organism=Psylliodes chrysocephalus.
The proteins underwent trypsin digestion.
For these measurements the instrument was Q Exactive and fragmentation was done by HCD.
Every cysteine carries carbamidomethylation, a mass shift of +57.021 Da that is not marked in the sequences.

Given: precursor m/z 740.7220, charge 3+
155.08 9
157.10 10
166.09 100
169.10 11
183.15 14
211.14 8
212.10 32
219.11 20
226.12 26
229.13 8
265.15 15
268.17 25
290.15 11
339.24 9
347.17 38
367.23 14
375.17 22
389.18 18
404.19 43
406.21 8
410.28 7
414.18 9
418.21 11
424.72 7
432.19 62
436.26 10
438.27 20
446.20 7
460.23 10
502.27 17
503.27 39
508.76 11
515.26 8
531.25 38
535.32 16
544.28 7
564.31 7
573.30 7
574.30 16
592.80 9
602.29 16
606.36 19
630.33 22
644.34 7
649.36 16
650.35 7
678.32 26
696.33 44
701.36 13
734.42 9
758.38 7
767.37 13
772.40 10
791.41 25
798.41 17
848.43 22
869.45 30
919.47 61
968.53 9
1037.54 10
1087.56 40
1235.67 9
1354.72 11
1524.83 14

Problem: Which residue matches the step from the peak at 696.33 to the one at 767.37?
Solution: The residue mass of alanine (A) is 71.04, which matches the gap of 71.04.

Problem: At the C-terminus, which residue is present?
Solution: Phenylalanine [F].

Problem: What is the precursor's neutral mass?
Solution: The value is 2219.144 Da, the product of (m/z − 1.00728) and 3.

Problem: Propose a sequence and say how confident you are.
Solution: FAAPQYLGAPAPLGVAPGGYGVF (0.99)

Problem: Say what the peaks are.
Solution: y1 (166.09); PGG internal (212.10); b2 (219.11); GAP internal (226.12); y2 (265.15); PLG internal (268.17); b3 (290.15); PLGV internal (367.23); PGGY internal (375.17); PQY internal (389.18); PGGYG internal (432.19); PAPLG internal (436.26); PLGVA internal (438.27); PQYL internal (502.27); b5 (515.26); PGGYGV internal (531.25); PAPLGV internal (535.32); PQYLGA internal (630.33); y20^3+ (644.34); b6 (678.32); y7 (696.33); y8 (767.37); b7 (791.41); b8 (848.43); b9 (919.47); b11 (1087.56); b14 (1354.72); b16 (1524.83)